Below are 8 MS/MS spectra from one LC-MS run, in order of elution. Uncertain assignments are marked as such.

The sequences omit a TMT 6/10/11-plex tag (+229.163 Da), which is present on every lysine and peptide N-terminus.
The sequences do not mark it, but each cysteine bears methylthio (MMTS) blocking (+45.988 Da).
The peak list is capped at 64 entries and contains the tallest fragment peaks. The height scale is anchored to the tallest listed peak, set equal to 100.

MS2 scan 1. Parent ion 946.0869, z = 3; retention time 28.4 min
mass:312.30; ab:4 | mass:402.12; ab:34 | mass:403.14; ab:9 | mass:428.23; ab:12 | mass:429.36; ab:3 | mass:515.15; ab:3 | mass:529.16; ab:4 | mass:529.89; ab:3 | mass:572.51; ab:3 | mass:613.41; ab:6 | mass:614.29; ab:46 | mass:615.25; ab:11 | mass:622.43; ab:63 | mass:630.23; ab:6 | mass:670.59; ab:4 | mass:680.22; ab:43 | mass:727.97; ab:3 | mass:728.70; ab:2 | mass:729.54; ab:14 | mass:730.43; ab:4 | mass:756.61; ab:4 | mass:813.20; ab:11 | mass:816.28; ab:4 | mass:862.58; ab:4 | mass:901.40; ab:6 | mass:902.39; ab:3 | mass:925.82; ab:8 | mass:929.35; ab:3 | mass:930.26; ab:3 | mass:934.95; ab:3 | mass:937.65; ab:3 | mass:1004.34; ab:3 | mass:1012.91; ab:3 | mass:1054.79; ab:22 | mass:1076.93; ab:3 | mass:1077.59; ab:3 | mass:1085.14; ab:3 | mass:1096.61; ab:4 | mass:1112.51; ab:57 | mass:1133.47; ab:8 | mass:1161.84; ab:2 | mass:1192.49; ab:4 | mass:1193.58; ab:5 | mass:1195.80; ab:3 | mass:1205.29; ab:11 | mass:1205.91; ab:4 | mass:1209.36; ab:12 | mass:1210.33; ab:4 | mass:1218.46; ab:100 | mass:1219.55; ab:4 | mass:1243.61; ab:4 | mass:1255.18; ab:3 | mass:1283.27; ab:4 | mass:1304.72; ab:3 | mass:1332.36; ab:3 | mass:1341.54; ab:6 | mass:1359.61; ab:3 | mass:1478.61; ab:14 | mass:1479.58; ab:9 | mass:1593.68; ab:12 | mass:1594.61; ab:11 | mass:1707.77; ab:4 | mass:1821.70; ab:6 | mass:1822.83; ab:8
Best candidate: GDP(ox)GPSGP(ox)P(ox)GPP(ox)GDDGERGDDGEVGPR - 50% / GDP(ox)GP(ox)SGPP(ox)GPP(ox)GDDGERGDDGEVGPR - 10% / GDP(ox)GPSGPP(ox)GP(ox)P(ox)GDDGERGDDGEVGPR - 5% / other - 35%
Too few site-determining ions to place the modification firmly.
Annotated peaks for the first candidate:
  428.23 y4
  614.29 y6 +GE
  901.40 y9 +GDD
  529.16 y10 2+ +R
  1243.61 y12 +GE
  622.43 y12 2+
  680.22 y13 2+ +D
  1012.91 y20 2+
  1133.47 y23 2+ +PSG
  1218.46 y25 2+ +P(ox)G
  402.12 b2 +GD
  515.15 b3 +P(ox)
  1096.61 b10
  1193.58 b11 +P
  1478.61 b14 +P(ox)GD
  1593.68 b15 +D
  1054.79 b20 2+
  1205.29 b23 2+ +DGE
  1283.27 b25 2+ +VG
  1341.54 y13-NH3
  813.20 y16-H2O 2+ or b7
  1209.36 y25-H2O 2+ or y25-NH3 2+
  403.14 b2 M+1
  429.36 y4 M+1
  615.25 y6 M+1
  902.39 y9 M+1
  1479.58 b14 M+1
  1594.61 b15 M+1

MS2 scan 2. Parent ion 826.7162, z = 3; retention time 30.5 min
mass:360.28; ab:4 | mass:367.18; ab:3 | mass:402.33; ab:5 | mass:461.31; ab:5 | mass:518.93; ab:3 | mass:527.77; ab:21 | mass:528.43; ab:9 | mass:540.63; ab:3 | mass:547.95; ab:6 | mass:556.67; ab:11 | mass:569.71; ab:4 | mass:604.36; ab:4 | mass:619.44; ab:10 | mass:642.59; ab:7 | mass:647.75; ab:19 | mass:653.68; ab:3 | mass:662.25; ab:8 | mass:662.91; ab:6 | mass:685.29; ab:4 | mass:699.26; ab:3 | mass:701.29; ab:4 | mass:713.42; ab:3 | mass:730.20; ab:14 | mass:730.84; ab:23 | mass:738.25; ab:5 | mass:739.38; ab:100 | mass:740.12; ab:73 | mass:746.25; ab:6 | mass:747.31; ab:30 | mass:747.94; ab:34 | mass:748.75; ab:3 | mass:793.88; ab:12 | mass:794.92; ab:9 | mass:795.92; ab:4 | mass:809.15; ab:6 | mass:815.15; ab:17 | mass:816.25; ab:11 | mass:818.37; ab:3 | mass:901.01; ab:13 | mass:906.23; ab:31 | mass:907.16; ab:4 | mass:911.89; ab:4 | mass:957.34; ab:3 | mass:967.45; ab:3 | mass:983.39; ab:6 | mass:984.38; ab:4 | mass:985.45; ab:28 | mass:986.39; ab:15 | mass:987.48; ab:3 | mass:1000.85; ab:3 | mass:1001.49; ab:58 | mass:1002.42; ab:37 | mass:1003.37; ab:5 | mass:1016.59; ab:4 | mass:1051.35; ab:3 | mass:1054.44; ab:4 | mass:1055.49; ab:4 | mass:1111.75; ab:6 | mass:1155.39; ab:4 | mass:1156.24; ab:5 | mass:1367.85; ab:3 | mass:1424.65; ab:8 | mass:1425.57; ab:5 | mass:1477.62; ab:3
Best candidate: GDP(ox)GEDGQPGPDGPP(ox)GPAGTTGQR - 35% / other - 65%
Annotated peaks:
  360.28 y3 +GQR
  461.31 y4 +T
  619.44 y6 +GT
  1054.44 y11
  527.77 y11 2+
  1111.75 y12 +G
  556.67 y12 2+
  1477.62 y16
  739.38 y16 2+
  402.33 b2 +GD
  701.29 b5 +P(ox)GE
  1001.49 b8 +DGQ
  1424.65 b13
  983.39 b8-H2O
  730.84 y16-NH3 2+ or y16-H2O 2+
  1002.42 b8 M+1
  1425.57 b13 M+1

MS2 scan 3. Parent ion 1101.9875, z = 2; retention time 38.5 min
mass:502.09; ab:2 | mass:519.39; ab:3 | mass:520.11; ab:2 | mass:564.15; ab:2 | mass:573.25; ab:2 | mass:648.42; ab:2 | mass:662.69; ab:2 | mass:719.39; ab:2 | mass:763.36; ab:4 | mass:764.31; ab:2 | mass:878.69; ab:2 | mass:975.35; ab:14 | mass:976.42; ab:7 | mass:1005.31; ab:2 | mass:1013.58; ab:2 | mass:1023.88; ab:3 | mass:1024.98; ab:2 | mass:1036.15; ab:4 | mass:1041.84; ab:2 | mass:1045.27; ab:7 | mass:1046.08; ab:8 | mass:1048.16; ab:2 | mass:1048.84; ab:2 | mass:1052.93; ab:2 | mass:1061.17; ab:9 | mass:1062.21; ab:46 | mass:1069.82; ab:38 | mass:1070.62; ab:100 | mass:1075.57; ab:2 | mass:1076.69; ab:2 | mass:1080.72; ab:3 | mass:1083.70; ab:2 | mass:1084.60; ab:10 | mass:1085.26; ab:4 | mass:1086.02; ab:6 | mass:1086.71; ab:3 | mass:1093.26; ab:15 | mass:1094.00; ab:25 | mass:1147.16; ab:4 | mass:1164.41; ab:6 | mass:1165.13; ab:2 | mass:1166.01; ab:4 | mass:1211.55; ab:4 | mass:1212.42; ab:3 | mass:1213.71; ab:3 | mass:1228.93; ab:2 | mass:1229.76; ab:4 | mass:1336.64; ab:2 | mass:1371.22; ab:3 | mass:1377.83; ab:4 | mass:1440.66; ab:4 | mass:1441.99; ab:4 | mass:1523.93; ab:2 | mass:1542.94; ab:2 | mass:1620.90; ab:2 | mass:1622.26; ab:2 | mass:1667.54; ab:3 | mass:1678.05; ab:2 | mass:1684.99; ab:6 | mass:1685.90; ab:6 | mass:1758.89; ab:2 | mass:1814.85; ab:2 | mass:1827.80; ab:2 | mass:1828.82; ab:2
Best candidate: ESSETPDQFM(ox)TADETRN - 60% / other - 40%
Annotated peaks:
  519.39 y4
  1440.66 y12
  763.36 b5
  975.35 b7 +PD
  1211.55 y10-NH3
  1093.26 precursor-H2O 2+
  764.31 b5 M+1
  976.42 b7 M+1
  1212.42 y10-NH3 M+1

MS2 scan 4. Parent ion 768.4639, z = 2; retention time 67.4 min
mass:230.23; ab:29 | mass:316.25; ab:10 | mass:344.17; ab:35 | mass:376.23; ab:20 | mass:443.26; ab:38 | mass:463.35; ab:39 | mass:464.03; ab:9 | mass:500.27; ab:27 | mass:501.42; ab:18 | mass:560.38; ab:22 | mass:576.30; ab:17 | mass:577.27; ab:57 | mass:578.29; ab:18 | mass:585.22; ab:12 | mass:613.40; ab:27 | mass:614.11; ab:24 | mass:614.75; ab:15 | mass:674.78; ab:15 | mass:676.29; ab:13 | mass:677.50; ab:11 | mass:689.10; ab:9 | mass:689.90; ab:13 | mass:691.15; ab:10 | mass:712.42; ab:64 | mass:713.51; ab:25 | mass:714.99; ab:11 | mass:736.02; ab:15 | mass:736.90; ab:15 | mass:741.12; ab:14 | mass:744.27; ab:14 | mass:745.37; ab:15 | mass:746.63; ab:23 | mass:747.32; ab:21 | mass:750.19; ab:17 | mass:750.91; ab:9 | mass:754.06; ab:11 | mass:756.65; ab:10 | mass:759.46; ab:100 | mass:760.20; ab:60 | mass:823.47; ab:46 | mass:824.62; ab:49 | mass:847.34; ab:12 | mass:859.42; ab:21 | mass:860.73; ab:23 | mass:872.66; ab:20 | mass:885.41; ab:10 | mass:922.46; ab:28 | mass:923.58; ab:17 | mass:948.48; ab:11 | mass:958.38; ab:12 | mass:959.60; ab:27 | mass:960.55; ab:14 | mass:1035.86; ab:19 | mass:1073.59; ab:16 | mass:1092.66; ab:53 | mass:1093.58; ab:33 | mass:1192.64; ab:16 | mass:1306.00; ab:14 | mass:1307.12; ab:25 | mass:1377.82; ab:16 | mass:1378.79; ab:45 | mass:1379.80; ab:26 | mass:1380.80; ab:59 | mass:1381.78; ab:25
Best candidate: NVGLVFVN(deam)SK - 90%
Annotated peaks:
  376.23 y1 +K
  463.35 y2 +S
  578.29 y3 +N(deam)
  824.62 y5 +FV
  1093.58 y8 +GLV
  1192.64 y9 +V
  344.17 b1 +N
  443.26 b2 +V
  500.27 b3 +G
  613.40 b4 +L
  712.42 b5 +V
  859.42 b6 +F
  1073.59 b8 +VN(deam)
  316.25 a1
  759.46 precursor-H2O 2+
  713.51 b5 M+1

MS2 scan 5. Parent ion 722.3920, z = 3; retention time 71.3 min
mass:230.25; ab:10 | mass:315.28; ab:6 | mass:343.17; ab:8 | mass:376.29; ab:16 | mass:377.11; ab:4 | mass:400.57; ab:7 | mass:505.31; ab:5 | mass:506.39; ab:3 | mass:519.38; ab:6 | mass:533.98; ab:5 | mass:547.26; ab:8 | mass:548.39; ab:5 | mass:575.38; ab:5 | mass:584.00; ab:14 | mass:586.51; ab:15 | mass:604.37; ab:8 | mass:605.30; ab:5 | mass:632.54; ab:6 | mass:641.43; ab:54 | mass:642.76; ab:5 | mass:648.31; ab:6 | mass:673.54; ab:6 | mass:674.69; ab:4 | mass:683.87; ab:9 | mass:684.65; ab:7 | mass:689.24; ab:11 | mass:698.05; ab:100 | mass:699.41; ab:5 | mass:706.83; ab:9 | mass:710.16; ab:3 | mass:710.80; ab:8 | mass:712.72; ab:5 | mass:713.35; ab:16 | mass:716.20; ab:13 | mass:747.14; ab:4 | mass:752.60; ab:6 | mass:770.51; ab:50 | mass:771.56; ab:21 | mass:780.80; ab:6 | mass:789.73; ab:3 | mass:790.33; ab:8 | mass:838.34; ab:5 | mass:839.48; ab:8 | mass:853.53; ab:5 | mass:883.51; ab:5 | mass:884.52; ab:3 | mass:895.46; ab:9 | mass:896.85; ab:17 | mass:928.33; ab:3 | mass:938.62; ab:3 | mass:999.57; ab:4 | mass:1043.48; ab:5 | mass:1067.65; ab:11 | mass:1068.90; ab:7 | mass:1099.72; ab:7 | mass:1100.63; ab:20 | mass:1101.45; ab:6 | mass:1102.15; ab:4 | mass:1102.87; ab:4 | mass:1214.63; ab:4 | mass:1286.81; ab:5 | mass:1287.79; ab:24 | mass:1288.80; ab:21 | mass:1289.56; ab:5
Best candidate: FTCTVTHTDLPSPLK isolated at M+1 - 99%
Annotated peaks:
  376.29 y1 +K
  586.51 y3 +PL
  673.54 y4 +S
  770.51 y5 +P
  883.51 y6 +L
  1099.72 y8 +TD
  928.33 b6
  584.00 b8 2+ +HT
  641.43 b9 2+ +D
  698.05 b10 2+ +L
  790.33 b12 2+ +PS
  838.34 b13 2+ +P
  689.24 b10-H2O 2+ or b10-NH3 2+
  716.20 precursor-H2O 3+
  771.56 y5 M+1
  884.52 y6 M+1

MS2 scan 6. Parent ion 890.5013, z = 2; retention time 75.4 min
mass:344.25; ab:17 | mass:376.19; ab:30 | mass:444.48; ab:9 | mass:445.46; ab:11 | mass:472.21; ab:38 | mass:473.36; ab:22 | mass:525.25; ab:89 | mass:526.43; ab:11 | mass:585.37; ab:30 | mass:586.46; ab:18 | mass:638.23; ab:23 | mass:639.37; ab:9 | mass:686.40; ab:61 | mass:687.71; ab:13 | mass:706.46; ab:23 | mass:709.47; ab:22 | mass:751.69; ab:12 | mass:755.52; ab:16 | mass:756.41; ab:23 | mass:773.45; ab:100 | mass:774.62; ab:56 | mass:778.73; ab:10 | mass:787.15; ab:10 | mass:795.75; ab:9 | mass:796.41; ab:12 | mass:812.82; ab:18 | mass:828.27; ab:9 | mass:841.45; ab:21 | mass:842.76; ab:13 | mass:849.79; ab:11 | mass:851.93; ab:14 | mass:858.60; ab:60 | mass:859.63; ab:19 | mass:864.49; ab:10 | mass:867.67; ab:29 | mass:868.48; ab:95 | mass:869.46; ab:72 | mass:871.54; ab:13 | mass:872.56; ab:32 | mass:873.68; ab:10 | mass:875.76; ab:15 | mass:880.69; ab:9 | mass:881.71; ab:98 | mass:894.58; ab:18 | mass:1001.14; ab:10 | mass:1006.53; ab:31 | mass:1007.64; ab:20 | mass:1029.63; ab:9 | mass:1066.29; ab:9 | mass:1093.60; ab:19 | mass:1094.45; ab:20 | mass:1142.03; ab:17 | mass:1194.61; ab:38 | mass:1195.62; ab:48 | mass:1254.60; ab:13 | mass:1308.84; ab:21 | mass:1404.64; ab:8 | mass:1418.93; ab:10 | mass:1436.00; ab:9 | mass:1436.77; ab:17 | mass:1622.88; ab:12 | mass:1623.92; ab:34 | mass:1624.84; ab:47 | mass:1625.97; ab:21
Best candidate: NQLTSLPSAICK isolated at M+1 - 99%
Annotated peaks:
  376.19 y1 +K
  525.25 y2 +C
  638.23 y3 +I
  709.47 y4 +A
  796.41 y5 +S
  1006.53 y7 +LP
  1093.60 y8 +S
  1194.61 y9 +T
  344.25 b1 +N
  472.21 b2 +Q
  585.37 b3 +L
  686.40 b4 +T
  773.45 b5 +S
  1254.60 b10
  755.52 b5-H2O
  756.41 b5-NH3
  868.48 b6-H2O
  526.43 y2 M+1
  639.37 y3 M+1
  774.62 b5 M+1
  1007.64 y7 M+1

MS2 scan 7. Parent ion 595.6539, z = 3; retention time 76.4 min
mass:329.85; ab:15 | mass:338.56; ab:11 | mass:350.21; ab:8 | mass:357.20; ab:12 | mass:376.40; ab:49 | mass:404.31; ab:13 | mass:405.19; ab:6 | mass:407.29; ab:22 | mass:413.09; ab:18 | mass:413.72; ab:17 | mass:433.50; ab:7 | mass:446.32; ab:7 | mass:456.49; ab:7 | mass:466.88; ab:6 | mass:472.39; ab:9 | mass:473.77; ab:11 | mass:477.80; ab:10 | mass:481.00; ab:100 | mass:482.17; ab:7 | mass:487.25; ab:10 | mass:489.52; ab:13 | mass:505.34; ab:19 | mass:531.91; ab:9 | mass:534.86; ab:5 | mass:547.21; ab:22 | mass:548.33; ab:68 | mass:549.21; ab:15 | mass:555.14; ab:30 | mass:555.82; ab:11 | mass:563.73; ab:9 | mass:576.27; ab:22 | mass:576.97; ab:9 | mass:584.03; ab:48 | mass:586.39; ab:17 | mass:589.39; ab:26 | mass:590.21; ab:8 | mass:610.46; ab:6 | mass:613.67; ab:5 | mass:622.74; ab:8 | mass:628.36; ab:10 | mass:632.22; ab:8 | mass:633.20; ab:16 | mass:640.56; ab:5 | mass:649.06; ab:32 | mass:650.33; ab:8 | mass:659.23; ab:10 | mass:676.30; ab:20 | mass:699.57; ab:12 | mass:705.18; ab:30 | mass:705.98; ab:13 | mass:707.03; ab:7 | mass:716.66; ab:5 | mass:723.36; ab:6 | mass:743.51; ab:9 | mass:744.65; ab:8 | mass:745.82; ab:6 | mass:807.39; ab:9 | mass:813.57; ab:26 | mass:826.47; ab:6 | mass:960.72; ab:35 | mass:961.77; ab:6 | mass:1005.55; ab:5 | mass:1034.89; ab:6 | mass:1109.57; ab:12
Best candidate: LITAANFCQN(deam)GK - 85% / other - 15%
Annotated peaks:
  376.40 y1 +K
  433.50 y2 +G
  548.33 y3 +N(deam)
  676.30 y4 +Q
  456.49 b2 +LI
  628.36 b4 +TA
  699.57 b5 +A
  813.57 b6 +N
  407.29 b6 2+
  960.72 b7 +F
  481.00 b7 2+
  1109.57 b8 +C
  705.18 b11 2+ +QN(deam)G
  807.39 y5-H2O
  549.21 y3 M+1
  961.77 b7 M+1

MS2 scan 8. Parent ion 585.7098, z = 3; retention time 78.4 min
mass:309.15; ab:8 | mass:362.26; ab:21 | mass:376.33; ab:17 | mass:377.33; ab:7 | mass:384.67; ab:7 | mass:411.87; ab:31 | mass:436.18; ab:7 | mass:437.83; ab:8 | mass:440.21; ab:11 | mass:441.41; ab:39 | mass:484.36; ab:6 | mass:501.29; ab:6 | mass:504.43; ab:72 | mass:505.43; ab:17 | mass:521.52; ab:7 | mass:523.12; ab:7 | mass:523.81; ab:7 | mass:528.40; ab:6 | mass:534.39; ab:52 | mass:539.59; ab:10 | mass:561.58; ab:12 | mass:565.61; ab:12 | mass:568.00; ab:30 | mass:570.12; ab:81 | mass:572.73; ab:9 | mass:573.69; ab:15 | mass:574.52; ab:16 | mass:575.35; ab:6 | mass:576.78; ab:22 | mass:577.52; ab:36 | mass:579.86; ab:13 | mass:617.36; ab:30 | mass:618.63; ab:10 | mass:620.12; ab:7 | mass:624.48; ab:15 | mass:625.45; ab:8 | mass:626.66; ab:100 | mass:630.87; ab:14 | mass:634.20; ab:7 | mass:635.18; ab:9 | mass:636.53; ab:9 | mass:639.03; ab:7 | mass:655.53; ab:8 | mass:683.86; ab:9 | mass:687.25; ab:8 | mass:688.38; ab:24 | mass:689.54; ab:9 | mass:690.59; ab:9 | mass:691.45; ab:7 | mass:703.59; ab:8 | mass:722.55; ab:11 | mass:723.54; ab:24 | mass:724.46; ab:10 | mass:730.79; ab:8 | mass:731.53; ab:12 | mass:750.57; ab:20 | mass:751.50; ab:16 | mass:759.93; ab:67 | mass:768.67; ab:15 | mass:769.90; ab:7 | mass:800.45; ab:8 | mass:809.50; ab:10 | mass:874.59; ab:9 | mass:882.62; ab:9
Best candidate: LAAVALIN(deam)AAIQK - 98%
Annotated peaks:
  376.33 y1 +K
  504.43 y2 +Q
  617.36 y3 +I
  688.38 y4 +A
  874.59 y6 +N(deam)A
  437.83 y6 2+
  655.53 b5
  768.67 b6 +L
  441.41 b7 2+ +I
  534.39 b9 2+ +N(deam)A
  570.12 b10 2+ +A
  626.66 b11 2+ +I
  690.59 b12 2+ +Q
  579.86 precursor-H2O 3+
  505.43 y2 M+1
  689.54 y4 M+1

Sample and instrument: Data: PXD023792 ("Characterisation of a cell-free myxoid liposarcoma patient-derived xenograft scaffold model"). Organism(s): Homo sapiens. Decellularised scaffolds were homogenised, lysed in SDS/TEAB, reduced, alkylated (MMTS) and trypsin-digested by FASP, then TMT-labelled and analysed by LC-MS/MS on an Orbitrap Fusion. Recorded for this sample: material: decellularised tumour scaffold; clinical group: myxoid liposarcoma. Enzyme: trypsin. How were the spectra acquired? On Orbitrap Fusion, using CID. Low-resolution MS/MS; allow 0.5 m/z on fragment masses.